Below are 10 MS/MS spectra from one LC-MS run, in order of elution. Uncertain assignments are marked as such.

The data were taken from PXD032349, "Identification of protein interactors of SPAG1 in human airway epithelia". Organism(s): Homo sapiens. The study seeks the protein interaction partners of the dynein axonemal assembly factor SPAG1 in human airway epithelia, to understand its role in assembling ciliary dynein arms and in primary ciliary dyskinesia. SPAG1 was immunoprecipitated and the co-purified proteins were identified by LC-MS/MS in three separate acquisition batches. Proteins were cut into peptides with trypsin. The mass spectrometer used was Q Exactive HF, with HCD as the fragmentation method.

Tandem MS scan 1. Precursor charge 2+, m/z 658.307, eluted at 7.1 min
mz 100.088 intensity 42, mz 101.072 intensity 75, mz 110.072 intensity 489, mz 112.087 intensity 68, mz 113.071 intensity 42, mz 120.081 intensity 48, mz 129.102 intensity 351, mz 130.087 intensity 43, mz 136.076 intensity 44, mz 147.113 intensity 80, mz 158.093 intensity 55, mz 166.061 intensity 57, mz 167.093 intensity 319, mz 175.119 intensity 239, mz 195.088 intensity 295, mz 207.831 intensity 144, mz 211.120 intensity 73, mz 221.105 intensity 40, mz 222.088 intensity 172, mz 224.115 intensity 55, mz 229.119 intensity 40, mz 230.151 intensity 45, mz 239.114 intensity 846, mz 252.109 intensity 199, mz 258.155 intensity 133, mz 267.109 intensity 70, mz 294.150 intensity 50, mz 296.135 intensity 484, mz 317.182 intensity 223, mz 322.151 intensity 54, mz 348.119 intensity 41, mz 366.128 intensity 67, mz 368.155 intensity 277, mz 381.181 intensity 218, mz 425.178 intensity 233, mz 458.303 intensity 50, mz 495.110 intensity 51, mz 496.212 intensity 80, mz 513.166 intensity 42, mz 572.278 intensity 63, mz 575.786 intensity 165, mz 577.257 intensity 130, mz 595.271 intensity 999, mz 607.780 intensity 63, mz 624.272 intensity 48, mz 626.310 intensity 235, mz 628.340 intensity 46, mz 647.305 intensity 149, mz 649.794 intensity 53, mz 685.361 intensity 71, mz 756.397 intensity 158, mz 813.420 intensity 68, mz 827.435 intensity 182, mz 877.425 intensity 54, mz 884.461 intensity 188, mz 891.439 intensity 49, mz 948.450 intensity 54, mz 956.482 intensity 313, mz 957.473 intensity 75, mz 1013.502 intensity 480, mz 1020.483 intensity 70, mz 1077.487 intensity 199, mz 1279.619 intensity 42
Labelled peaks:
175.119: y1 +R
322.151: y2 +M[Oxidation]
891.439: y7
1077.487: y8 +E[Carbamidomethyl]
607.780: y9++ +H
239.114: b2 +TH
425.178: b3 +E[Carbamidomethyl]
496.212: b4 +A
624.272: b5 +Q
158.093: y1-NH3
258.155: y2-CH4SO
628.340: y5-CH4SO
756.397: y6-CH4SO
827.435: y7-CH4SO
1013.502: y8-CH4SO
575.786: y9-CH4SO++
221.105: b2-H2O
211.120: a2
626.310: precursor-CH4SO++
649.794: precursor-NH3++
101.072: Imm-Q
110.072: Imm-H
112.087: Imm-R-NH3
What it could be:
* THE[Carbamidomethyl]AQIQEM[Oxidation]R	0.65

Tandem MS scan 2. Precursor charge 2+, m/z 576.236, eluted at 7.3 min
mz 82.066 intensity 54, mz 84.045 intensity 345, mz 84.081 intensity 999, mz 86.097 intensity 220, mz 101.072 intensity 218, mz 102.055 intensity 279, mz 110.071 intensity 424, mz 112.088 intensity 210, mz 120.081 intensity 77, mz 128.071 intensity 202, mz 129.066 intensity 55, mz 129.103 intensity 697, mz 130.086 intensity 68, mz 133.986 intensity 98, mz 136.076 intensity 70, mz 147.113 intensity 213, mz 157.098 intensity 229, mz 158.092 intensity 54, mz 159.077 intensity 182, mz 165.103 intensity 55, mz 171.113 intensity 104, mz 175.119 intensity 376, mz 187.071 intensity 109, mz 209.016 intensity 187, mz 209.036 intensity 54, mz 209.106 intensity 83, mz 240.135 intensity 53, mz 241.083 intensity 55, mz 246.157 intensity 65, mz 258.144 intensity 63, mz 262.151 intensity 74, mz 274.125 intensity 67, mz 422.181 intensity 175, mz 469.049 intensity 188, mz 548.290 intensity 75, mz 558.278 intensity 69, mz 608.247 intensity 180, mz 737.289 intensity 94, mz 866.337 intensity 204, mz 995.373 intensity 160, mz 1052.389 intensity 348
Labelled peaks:
175.119: y1 +R
262.151: y2 +S
422.181: y3 +C[Carbamidomethyl]
608.247: y4 +E[Carbamidomethyl]
737.289: y5 +E
866.337: y6 +E
995.373: y7 +E
1052.389: y8 +G
157.098: b2 +VG
158.092: y1-NH3
129.103: a2
258.144: a3
84.045: Imm-E-H2O
102.055: Imm-E
112.088: Imm-R-NH3
What it could be:
* VGEEEE[Carbamidomethyl]C[Carbamidomethyl]SR	0.75

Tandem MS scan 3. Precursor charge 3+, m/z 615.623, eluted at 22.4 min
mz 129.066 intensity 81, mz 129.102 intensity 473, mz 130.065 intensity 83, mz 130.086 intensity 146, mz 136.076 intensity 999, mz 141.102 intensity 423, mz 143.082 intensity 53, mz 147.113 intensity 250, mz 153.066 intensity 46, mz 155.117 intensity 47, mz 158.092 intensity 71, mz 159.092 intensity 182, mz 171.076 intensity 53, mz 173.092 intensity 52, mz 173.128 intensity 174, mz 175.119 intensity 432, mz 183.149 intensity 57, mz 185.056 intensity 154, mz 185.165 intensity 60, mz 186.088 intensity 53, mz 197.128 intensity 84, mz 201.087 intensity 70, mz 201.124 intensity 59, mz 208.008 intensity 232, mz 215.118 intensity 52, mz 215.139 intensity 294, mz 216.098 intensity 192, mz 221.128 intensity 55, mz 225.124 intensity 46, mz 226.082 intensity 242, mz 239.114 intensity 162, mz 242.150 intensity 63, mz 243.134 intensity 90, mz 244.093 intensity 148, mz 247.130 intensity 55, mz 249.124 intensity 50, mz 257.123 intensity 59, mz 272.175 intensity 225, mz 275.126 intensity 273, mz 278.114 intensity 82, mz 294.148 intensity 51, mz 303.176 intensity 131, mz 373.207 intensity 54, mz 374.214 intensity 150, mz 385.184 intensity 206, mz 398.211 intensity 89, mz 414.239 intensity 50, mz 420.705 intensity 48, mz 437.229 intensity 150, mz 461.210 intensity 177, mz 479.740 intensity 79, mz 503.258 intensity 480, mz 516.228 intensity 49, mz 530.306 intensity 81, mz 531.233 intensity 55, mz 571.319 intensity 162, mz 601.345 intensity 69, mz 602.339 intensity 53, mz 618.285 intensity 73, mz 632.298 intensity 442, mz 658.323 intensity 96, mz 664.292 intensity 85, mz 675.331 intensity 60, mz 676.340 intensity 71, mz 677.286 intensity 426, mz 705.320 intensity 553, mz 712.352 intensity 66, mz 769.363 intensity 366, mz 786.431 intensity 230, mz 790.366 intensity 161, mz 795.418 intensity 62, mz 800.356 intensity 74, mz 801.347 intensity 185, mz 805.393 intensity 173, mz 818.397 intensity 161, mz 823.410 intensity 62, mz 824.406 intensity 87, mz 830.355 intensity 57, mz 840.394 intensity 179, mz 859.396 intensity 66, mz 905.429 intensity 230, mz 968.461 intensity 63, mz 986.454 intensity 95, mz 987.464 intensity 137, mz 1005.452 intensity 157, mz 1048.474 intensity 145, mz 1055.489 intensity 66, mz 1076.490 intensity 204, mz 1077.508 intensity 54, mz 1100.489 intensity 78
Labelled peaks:
175.119: y1 +R
303.176: y2 +Q
374.214: y3 +A
503.258: y4 +E
632.298: y5 +E
769.363: y6 +H
385.184: y6++
840.394: y7 +A
420.705: y7++
968.461: y8 +Q
1055.489: y9 +S
461.210: b3 +[Acetyl]-RFD
677.286: b5 +SE
790.366: b6 +L
1005.452: b8 +SQ
1076.490: b9 +A
158.092: y1-NH3
859.396: b7-H2O
987.464: b8-H2O
What it could be:
* [Acetyl]-RFDSELSQAHEEAQR	0.75

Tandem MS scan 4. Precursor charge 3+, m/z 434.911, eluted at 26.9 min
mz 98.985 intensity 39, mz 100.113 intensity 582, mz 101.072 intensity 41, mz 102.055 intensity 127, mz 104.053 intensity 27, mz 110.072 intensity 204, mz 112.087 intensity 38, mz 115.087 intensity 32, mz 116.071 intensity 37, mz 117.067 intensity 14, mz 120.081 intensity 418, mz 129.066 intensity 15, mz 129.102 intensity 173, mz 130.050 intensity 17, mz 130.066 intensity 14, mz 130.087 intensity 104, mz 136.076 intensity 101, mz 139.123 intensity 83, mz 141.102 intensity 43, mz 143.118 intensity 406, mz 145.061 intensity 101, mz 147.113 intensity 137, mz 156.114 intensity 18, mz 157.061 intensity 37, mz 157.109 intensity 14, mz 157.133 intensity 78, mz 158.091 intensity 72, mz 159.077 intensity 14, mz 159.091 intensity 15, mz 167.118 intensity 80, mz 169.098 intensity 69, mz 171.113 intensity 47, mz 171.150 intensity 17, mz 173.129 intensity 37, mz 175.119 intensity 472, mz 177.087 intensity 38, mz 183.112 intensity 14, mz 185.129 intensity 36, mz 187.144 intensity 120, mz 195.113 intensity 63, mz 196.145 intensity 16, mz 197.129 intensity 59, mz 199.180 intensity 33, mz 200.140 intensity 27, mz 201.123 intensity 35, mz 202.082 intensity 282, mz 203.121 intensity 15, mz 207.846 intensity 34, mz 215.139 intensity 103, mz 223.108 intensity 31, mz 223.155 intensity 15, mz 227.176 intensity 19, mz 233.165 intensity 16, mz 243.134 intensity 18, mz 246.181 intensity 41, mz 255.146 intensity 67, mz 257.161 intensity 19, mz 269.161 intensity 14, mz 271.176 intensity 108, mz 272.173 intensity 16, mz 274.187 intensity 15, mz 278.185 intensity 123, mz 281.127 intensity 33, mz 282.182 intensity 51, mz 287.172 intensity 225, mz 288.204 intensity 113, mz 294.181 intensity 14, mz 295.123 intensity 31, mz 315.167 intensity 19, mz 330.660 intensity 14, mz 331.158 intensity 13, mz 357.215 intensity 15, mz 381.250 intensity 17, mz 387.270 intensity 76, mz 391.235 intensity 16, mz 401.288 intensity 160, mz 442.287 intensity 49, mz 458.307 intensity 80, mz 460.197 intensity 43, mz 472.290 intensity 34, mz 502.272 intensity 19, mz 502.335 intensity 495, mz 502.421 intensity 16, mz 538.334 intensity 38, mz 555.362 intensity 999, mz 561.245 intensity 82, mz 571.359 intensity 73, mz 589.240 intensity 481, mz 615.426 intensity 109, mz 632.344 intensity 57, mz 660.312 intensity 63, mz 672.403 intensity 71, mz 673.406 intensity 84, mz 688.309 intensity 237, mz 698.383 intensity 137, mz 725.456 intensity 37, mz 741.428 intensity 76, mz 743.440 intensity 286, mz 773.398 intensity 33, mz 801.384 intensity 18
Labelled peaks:
175.119: y1 +R
288.204: y2 +I
401.288: y3 +L
502.335: y4 +T
615.426: y5 +I
331.158: b2 +[Carbamyl]-MR
460.197: b3 +E
589.240: b4 +E
295.123: b4++
688.309: b5 +V
157.109: y1-H2O
158.091: y1-NH3
271.176: y2-NH3
561.245: a4
660.312: a5
102.055: Imm-E
104.053: Imm-M
112.087: Imm-R-NH3
What it could be:
* [Carbamyl]-MREEVITLIR	0.55

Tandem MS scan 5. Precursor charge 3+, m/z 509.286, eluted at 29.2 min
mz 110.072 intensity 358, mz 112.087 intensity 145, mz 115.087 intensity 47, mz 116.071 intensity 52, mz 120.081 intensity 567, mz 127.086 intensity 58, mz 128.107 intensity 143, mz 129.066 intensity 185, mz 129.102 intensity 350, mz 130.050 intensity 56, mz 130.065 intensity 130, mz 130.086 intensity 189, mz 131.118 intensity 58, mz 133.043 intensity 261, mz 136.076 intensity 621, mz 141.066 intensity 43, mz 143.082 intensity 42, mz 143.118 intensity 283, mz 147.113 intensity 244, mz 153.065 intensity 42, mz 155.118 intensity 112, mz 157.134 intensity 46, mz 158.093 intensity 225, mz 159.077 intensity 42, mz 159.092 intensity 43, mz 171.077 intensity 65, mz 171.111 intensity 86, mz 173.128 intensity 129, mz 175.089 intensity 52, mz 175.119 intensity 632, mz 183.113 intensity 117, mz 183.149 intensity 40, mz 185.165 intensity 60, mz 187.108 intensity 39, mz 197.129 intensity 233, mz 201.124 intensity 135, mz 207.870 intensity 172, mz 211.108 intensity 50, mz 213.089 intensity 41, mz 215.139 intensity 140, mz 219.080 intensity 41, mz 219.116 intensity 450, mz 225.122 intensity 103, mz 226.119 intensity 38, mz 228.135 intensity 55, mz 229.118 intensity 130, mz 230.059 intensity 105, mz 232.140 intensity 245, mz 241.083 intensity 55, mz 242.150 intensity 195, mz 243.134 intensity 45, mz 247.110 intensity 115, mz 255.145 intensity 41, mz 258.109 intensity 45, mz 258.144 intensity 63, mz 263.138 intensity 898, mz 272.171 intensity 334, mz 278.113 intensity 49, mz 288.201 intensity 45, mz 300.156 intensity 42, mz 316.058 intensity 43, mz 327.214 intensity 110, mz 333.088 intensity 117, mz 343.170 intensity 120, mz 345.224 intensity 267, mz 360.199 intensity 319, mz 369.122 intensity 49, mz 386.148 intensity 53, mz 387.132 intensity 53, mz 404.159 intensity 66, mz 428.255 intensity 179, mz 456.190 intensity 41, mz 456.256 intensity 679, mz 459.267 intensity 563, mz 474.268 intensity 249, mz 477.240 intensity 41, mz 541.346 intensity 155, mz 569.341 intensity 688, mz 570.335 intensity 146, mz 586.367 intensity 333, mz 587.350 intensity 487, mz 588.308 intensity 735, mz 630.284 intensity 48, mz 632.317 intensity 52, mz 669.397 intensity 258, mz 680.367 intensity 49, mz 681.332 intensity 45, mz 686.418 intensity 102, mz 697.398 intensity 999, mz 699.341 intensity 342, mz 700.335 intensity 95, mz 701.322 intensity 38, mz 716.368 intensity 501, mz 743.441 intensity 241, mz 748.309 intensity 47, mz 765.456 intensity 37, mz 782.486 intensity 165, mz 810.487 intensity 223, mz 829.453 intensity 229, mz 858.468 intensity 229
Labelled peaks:
175.119: y1 +R
232.140: y2 +G
360.199: y3 +Q
459.267: y4 +V
588.308: y5 +E
716.368: y6 +Q
829.453: y7 +L
327.214: b2 +[Carbamidomethyl]-RL
456.256: b3 +E
569.341: b4 +L
697.398: b5 +Q
810.487: b6 +L
158.093: y1-NH3
343.170: y3-NH3
699.341: y6-NH3
680.367: b5-NH3
541.346: a4
782.486: a6
112.087: Imm-R-NH3
What it could be:
* [Carbamidomethyl]-RLELQLQEVQGR	0.70

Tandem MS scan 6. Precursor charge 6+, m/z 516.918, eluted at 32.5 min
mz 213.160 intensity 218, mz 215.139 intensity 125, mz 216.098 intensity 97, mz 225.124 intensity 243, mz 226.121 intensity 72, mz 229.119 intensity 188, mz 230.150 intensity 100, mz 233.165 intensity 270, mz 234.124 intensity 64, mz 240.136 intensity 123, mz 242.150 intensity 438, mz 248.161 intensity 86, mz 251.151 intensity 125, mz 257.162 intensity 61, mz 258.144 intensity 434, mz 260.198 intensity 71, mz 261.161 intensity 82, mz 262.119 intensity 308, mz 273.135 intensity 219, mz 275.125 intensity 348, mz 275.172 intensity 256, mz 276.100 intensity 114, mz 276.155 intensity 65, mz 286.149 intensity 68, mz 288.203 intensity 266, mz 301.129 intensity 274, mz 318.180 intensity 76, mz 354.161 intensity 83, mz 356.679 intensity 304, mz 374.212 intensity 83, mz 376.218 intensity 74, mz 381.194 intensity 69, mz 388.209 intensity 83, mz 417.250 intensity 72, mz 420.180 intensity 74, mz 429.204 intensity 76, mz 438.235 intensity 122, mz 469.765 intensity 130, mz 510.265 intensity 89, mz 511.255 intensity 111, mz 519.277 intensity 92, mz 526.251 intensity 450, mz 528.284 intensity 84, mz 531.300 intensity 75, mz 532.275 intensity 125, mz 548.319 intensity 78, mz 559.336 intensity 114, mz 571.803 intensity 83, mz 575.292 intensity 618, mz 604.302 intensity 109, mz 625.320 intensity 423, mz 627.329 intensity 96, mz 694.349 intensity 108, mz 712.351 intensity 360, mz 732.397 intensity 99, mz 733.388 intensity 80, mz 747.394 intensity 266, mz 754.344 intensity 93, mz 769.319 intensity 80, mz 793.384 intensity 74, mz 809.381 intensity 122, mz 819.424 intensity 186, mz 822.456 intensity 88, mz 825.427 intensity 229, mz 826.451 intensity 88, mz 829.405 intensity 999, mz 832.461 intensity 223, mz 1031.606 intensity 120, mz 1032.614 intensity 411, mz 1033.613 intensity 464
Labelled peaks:
275.172: y3 +AGK
438.235: y4 +Y
575.292: y5 +H
712.351: y6 +H
356.679: y6++
825.427: y7 +I
469.765: y8++ +I
571.803: y10++ +GF
829.405: y14++
242.150: b2 +LQ
257.162: y3-H2O
258.144: y3-NH3
627.329: y11-NH3++
225.124: b2-NH3
754.344: b13-H2O++
318.180: int(GFI)
388.209: int(IHH)
What it could be:
* LQM[Oxidation]QIGSHEHFNSWNQGFIIHHYAGK picked at isotope +1	0.75
* LQM[Oxidation]QIGSHEHFN[Deamidated]SWNQGFIIHHYAGK	0.10
The 1 Da shift has two readings: isotope or deamidation.

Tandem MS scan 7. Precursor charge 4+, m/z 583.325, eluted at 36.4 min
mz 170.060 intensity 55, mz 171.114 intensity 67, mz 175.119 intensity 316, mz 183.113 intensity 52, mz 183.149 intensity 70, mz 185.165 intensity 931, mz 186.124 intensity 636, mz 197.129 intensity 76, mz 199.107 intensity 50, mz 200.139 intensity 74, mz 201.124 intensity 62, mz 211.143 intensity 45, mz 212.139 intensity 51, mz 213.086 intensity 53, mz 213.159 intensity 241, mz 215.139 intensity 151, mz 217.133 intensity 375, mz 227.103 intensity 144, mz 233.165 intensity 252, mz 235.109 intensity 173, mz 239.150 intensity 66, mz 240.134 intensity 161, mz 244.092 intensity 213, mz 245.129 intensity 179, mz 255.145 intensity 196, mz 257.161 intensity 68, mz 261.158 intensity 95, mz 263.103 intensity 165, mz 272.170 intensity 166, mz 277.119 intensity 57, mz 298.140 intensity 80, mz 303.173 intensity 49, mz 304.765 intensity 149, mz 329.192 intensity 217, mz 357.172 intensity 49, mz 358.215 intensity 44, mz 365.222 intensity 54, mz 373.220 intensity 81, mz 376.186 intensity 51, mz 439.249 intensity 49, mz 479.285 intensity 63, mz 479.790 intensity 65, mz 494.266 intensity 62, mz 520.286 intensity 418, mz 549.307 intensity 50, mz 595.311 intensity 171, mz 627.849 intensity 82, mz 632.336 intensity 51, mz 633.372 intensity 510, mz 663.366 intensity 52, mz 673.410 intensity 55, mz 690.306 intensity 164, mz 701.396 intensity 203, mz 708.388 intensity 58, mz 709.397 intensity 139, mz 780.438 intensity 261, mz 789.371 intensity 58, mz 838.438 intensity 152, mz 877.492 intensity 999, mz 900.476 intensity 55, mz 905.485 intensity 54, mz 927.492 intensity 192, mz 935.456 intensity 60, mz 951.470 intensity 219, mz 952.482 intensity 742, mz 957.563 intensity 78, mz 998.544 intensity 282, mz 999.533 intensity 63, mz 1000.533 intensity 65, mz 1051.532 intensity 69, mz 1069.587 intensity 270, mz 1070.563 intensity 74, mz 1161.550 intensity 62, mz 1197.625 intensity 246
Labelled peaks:
175.119: y1 +R
272.170: y2 +P
373.220: y3 +T
520.286: y4 +F
633.372: y5 +L
780.438: y6 +F
877.492: y7 +P
439.249: y7++
186.124: b1 +[Carbamidomethyl]-K
257.161: b2 +A
957.563: b9
479.285: b9++
627.849: b12++ +PEA
663.366: b13++ +A
255.145: y2-NH3
239.150: b2-H2O
240.134: b2-NH3
217.133: b4-H2O++
1069.587: b20-H2O++
171.114: int(TP-CO)
197.129: int(PV)
199.107: int(TP)
227.103: int(PE)
233.165: int(FL-CO)
245.129: int(PF)
261.158: int(FL)
298.140: int(PEA)
358.215: int(PFL)
479.790: b9++ M+1
What it could be:
* [Carbamidomethyl]-KAPPRPGPVPEAAQPFLFTPR	0.60
* K[Carbamidomethyl]APPRPGPVPEAAQPFLFTPR	0.30
The site of the modification is ambiguous.

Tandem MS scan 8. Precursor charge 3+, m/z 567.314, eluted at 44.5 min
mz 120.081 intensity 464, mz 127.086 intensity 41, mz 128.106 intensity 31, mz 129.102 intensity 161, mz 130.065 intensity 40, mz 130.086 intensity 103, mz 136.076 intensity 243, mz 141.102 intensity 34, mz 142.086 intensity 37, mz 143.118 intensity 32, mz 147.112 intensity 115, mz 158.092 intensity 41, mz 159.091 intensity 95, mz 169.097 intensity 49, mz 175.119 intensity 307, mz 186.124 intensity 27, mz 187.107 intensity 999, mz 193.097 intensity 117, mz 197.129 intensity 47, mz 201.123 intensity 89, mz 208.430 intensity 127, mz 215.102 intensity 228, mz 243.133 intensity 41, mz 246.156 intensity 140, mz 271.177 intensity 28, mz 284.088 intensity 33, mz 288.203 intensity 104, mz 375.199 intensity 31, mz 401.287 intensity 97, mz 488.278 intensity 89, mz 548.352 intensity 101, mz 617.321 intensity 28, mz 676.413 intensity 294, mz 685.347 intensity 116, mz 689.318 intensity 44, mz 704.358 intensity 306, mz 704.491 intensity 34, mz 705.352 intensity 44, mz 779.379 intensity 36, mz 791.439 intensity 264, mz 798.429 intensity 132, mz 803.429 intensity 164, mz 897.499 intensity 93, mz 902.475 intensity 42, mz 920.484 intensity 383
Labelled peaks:
175.119: y1 +R
246.156: y2 +A
375.199: y3 +E
488.278: y4 +L
617.321: y5 +E
704.358: y6 +S
803.429: y7 +V
186.124: b1 +[Carbamidomethyl]-K
685.347: b5
798.429: b6 +L
897.499: b7 +V
158.092: y1-NH3
What it could be:
* [Carbamidomethyl]-KQELELVVSELEAR	0.45
* K[Carbamidomethyl]QELELVVSELEAR	0.15
* KQE[Carbamidomethyl]LELVVSELEAR	0.05
* KQELE[Carbamidomethyl]LVVSELEAR	0.05
The site of the modification is ambiguous.

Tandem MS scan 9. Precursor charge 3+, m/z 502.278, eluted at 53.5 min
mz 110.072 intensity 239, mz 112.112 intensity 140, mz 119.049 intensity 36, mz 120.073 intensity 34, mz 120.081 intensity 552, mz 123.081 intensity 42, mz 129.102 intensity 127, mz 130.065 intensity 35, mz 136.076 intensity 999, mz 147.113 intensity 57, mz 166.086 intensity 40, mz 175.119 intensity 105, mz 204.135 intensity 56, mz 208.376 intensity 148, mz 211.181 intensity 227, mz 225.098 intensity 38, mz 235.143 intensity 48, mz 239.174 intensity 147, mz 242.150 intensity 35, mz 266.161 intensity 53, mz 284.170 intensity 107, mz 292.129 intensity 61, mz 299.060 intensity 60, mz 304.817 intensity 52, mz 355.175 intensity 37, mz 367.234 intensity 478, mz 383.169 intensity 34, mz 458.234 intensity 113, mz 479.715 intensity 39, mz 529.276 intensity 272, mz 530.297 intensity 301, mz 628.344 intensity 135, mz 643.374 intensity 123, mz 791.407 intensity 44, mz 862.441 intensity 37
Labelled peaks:
147.113: y1 +K
284.170: y2 +H
458.234: y4 +SS
529.276: y5 +A
628.344: y6 +V
791.407: y7 +Y
862.441: y8 +A
239.174: b2 +[Delta:H(2)C(2)]-VI
367.234: b3 +Q
530.297: b4 +Y
643.374: b5 +L
129.102: y1-H2O
266.161: y2-H2O
211.181: a2
225.098: int(SH)
242.150: int(IQ)
292.129: int(QY)
383.169: int(ASSH)
110.072: Imm-H
136.076: Imm-Y
What it could be:
* [Delta:H(2)C(2)]-VIQYLAYVASSHK	0.90

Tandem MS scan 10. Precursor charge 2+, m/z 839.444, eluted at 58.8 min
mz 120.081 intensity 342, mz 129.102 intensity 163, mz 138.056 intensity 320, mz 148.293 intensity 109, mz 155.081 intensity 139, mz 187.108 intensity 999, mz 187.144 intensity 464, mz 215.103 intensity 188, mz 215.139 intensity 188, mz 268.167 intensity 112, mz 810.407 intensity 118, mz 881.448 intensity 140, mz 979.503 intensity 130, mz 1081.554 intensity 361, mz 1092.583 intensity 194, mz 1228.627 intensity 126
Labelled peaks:
810.407: y7
881.448: y8 +A
1081.554: y10 +SL
1228.627: y11 +F
215.139: b2 +TL
187.144: a2
120.081: Imm-F
What it could be:
* TLSFFSLAANSLYSR picked at isotope +1	0.90